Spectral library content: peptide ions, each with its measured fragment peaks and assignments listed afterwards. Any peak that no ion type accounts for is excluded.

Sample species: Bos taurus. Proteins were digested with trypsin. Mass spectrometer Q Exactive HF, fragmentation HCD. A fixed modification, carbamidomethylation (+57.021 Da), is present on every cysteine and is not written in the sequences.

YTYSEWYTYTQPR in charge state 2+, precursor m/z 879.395
136.0759 83 Imm-Y
159.0918 14 Imm-W
175.1188 11 y1
233.0932 10 internal YS-H2O
237.1233 48 a2
247.1085 27 b2-H2O
251.1026 10 internal YS
255.1451 8 y2-NH3
265.1185 36 b2
272.1723 31 y2
400.2307 8 y3
410.1700 15 b3-H2O
497.1986 8 b4-H2O
501.2792 17 y4
664.3400 29 y5
765.3868 72 y6
928.4504 100 y7
1114.5277 99 y8
1243.5725 38 y9
1330.6025 64 y10
1493.6718 38 y11
Match probability: 99%

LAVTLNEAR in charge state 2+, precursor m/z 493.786
157.1335 49 a2
158.0923 13 y1-NH3
175.1191 77 y1
185.1284 63 b2
246.1576 21 y2
489.2437 24 y4
602.3243 37 y5
703.3731 100 y6
802.4389 70 y7
873.4944 42 y8
Match probability: 99%

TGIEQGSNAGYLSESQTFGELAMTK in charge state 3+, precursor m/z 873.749
120.0809 38 Imm-F
129.1023 44 y1-H2O
136.0759 94 Imm-Y
147.1134 41 y1
171.1124 16 internal GI
185.1292 16 internal LA
199.0724 29 internal SE-H2O
216.1001 24 internal SQ
217.0836 33 internal SE
248.1603 50 y2
272.1644 23 b3
379.1989 37 y3
450.2365 50 y4
529.2644 18 b5
563.3243 36 y5
692.3557 20 y6
749.3869 100 y7
858.4048 33 b9
896.4528 75 y8
915.4123 58 b10
997.5027 96 y9
1060.4841 21 b11-H2O
1061.4742 22 b11-NH3
1078.4774 57 b11
1108.5435 23 y10-NH3
1125.5680 28 y10
1191.5698 21 b12
1194.5826 21 y11-H2O
1212.5881 49 y11
1410.6560 20 y13-H2O
1428.6759 42 y13
Match probability: 99%

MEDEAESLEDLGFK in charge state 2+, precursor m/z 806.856
120.0811 43 Imm-F
129.1022 38 y1-H2O
147.1132 38 y1
233.0952 100 a2
261.0903 89 b2
351.2032 35 y3
376.1146 44 b3
464.2841 39 y4
579.3135 23 y5
708.3479 35 y6
821.4360 22 y7
908.4741 60 y8
1108.5502 47 y10
1237.5925 21 y11
1352.6191 41 y12
Match probability: 99%